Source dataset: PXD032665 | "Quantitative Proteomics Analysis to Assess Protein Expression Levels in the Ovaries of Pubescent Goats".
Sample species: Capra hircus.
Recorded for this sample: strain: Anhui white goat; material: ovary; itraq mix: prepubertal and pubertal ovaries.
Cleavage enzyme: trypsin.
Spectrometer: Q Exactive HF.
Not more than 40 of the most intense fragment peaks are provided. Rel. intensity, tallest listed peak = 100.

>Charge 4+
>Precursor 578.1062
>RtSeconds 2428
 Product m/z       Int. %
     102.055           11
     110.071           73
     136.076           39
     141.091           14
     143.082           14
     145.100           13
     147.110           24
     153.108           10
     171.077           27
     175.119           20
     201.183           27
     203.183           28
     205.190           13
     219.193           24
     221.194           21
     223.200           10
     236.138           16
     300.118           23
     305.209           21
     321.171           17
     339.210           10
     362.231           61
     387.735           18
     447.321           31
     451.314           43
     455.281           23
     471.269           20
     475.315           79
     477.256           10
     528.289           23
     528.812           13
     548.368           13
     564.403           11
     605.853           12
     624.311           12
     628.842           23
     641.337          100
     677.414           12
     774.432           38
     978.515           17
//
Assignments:
mz,ion
451.314,y1
564.403,y2
605.853,b5++
102.055,imm(E)
110.071,imm(H)
Proposed peptide: [+304.2054]-C[+71.0371]K[+304.2054]ELGITALHIK[+304.2054]
Confidence: 0.35
Lower-ranked matches: another sequence or form, probability 0.65
Measured neutral mass: 2308.396 Da